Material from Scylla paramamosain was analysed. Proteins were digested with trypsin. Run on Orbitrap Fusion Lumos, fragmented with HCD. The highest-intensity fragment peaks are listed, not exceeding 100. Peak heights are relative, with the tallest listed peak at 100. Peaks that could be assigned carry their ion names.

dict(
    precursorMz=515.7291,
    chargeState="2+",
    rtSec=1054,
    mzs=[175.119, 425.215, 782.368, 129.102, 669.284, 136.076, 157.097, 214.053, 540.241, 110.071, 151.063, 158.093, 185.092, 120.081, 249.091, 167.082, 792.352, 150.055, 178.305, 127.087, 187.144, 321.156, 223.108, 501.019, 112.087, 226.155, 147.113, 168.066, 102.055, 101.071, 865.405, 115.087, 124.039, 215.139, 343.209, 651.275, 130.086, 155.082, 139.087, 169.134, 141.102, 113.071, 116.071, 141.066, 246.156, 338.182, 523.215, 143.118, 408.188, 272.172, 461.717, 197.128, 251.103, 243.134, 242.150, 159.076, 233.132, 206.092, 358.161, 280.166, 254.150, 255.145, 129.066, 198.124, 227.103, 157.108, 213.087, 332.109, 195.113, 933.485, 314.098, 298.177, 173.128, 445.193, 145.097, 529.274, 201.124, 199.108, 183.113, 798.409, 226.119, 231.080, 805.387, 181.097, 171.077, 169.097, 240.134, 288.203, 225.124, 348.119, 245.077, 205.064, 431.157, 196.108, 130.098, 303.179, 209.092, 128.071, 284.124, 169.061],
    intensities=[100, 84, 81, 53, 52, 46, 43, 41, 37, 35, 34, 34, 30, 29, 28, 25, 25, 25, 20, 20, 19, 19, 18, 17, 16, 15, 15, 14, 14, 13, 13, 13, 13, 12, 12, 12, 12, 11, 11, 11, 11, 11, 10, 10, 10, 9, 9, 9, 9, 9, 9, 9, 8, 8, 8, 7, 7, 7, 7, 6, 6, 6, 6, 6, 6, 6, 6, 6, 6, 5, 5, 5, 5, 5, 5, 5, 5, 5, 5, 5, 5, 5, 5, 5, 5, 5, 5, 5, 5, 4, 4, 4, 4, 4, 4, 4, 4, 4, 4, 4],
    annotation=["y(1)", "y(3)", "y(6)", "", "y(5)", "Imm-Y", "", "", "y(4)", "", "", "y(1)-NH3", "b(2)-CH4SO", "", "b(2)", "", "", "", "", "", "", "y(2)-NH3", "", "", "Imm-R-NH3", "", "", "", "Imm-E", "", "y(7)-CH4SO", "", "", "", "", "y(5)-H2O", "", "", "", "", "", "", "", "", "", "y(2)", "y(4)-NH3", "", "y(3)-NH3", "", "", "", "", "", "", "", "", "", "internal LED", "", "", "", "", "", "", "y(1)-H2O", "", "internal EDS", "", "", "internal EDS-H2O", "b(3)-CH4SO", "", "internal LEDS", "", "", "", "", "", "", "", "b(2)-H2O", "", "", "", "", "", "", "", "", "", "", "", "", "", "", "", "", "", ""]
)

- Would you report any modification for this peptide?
  Yes, the peptide has oxidation on M2.

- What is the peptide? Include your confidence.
  1. TM(+15.99)LEDSYR (confidence 99%)

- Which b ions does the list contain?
  b2.

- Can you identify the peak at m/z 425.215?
  Assignment for m/z 425.215: y(3), i.e. the last 3 residues (SYR), charge 1+.

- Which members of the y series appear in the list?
  y1, y2, y3, y4, y5 and y6.

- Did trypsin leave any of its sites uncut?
  No missed sites.